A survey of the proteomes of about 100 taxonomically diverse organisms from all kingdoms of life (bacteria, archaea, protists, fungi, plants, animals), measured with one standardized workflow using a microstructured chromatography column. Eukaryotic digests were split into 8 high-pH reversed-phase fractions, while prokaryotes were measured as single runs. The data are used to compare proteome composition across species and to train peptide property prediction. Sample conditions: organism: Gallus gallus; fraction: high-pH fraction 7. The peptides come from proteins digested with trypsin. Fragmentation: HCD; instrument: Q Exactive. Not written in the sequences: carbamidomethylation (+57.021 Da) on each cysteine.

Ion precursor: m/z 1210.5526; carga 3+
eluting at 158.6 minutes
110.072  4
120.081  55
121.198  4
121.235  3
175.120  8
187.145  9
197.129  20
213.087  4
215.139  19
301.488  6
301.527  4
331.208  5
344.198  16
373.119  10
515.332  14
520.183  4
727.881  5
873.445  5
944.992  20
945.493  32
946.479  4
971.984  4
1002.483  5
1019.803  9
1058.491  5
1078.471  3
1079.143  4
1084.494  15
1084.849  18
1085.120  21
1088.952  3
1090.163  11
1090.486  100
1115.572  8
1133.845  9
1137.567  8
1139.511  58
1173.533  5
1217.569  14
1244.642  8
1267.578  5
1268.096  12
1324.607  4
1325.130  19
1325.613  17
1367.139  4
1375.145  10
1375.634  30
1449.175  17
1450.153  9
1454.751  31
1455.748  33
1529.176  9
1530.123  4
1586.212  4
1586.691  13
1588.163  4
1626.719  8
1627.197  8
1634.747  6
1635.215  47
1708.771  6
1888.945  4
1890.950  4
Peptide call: ITFPDCFTNTCCSHPLSHPLELEENDAIGVR, fairly high, 90%
Elemental formula: C155H237N43O52S3 | Calculated mass: 3628.6385 Da | Matched intensity: 40% | Bonds covered: 14 of 30 | Taxon: Gallus gallus
Marked peaks:
- immonium F, 120.081
- y13 13C, 1455.748
- y17^2 13C, 945.493
- y13, 1454.751
- y17^2, 944.992
- b2-H2O, 197.129
- b2, 215.139
- b3-H2O, 344.198
- y5, 515.332
- y28^3, 1090.163
- y24^2, 1375.145
- internal PDC, 373.119
- a2, 187.145
- y1, 175.120
- y10, 1115.572
- y28^2, 1634.747
- y13^2, 727.881
- y3, 331.208
- y22^2, 1267.578
- y9, 1002.483
- y8, 873.445
- internal FPDC, 520.183
- immonium H, 110.072
- y23^2, 1324.607
- y27^2, 1586.212
- b9-H2O, 1078.471